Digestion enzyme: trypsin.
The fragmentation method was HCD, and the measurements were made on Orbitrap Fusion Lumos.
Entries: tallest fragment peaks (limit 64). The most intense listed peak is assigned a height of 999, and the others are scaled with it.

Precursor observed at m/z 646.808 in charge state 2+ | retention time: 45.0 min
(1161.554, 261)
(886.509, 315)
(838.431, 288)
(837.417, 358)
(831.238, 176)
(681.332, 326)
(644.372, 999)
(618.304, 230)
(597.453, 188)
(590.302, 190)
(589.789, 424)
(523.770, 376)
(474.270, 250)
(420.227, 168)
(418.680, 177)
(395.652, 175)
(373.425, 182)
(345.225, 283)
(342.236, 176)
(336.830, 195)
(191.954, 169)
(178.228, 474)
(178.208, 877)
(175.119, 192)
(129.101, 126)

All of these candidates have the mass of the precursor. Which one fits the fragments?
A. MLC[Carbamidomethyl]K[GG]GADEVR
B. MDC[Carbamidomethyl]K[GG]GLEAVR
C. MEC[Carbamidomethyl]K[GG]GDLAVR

Best fit: B
Ion types: b and y; matched: 2 for A, 7 for B and 3 for C.

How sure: firm
Fragment annotation: 175.119 y1, 345.225 y3, 474.270 y4, 523.770 y8^2, 644.372 y6, 886.509 y7, 1161.554 y9